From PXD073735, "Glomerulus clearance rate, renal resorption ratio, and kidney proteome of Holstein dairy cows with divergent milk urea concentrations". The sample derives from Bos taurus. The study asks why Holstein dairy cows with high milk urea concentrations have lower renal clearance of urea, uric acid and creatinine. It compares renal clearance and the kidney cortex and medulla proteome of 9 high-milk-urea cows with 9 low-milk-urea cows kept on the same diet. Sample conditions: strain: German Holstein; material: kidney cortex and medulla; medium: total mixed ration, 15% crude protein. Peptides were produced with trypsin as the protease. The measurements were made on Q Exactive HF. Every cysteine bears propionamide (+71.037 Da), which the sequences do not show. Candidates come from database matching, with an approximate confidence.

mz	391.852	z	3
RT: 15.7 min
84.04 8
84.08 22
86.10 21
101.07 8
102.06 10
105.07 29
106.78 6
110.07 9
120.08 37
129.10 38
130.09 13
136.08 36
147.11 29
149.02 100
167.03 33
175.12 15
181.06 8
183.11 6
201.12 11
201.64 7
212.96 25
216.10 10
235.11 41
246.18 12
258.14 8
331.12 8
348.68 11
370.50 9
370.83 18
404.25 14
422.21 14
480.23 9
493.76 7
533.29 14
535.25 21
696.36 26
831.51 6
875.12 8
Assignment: SQDFYEKEK (confident)
PTMs: none | Calculated mass: 1172.5350 Da | Share of listed intensity explained: 46% | Cleavages seen: 6 of 8 | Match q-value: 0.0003 | Species: Bos taurus | Precursor neutral mass: 1172.534 Da | Order taken from the database: S1-Q2, K7-E8
Peak annotations:
84.04: Imm-E-H2O
84.08: Imm-K-NH3
101.07: Imm-Q
102.06: Imm-E
120.08: Imm-F
129.10: y1-H2O+
130.09: y1-NH3+
136.08: Imm-Y
147.11: y1+
216.10: b2+
258.14: y2-H2O+
331.12: b3+
348.68: y5++
404.25: y3+
422.21: y6++
533.29: y4+
535.25: y8-NH3++
696.36: y5+